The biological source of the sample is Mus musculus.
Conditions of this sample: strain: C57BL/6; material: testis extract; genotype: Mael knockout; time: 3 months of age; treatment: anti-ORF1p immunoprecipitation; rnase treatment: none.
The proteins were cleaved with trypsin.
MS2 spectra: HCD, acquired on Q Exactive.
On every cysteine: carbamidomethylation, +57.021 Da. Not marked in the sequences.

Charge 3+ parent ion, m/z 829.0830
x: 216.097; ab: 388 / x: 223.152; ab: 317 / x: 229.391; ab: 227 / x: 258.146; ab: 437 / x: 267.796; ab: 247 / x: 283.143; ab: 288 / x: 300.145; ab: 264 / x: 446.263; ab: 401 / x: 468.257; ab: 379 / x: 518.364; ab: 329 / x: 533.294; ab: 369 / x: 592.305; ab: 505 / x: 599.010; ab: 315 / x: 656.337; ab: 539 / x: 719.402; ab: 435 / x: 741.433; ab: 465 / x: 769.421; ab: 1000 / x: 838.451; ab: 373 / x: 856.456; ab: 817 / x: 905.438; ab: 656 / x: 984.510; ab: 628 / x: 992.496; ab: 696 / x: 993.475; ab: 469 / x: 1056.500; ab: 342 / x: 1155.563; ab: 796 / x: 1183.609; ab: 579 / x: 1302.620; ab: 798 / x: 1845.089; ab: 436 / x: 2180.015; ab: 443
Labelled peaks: 446.263 (y4+); 533.294 (y5+ +S); 719.402 (y7+ +SV); 992.496 (y10+ +SGE); 1155.563 (y11+ +Y); 1302.620 (y12+ +F); 468.257 (b4+); 656.337 (b6+ +TS); 769.421 (b7+ +I); 856.456 (b8+ +S); 984.510 (b9+ +Q); 1183.609 (b11+ +QA); 592.305 (b11++); 258.146 (y2-H2O+); 838.451 (b8-H2O+); 216.097 (SQ internal)
Putative IDs:
- RPVDTSISQQAFYSGESVSAVEK: high
Modified residues: none; Formula: C107H169N29O39; Precursor error: +5.6 ppm; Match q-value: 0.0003; From protein: Meiosis-specific coiled-coil domain-containing protein MEIOC (Meioc, A2AG06); Residues: 189-211; Stretches of unproven order: R1-D4, T5-S6, Q10-A11, S14-E16, S17-V18, A20-K23